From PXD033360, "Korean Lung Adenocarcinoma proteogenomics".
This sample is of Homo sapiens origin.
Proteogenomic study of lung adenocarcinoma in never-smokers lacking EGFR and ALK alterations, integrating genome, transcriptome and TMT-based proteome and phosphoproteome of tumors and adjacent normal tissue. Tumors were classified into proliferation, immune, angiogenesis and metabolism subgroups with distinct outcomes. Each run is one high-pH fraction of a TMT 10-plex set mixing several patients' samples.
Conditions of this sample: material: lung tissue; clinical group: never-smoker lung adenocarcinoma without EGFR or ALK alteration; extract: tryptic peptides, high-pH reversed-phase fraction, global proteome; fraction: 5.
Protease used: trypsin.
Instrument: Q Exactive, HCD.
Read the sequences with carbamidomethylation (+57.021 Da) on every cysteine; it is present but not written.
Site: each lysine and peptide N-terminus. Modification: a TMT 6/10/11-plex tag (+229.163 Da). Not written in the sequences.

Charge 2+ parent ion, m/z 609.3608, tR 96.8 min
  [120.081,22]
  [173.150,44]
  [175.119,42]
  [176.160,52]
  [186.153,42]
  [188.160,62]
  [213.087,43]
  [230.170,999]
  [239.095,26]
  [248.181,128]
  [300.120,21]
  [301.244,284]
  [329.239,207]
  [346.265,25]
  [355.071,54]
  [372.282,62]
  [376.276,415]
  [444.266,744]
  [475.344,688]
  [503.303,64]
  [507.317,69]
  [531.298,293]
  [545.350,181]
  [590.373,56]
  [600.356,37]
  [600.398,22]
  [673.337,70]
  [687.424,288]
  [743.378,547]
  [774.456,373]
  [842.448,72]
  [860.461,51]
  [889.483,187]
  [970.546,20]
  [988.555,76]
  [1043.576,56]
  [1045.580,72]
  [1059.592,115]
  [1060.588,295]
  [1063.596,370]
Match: VDSPDVK 99%
Modifications: only the fixed ones | Molecular formula: C48[13C]8H94N10[15N]2O17 | Theoretical neutral mass: 1216.7069 Da | Matched intensity: 73% | Bond coverage: 6 of 6 | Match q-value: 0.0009 | Protein match: Hepatoma-derived growth factor-related protein 2 (HDGFL2, Q7Z4V5) | Measured neutral mass: 1216.707 Da
Peak identities: 213.087 = int. PD, 230.170 = tag ion, 300.120 = int. DSP, 301.244 = a1, 329.239 = b1, 376.276 = y1, 444.266 = b2, 475.344 = y2, 503.303 = a3, 531.298 = b3, 590.373 = y3, 600.356 = precursor-H2O²⁺, 687.424 = y4, 743.378 = b5, 774.456 = y5, 842.448 = b6, 889.483 = y6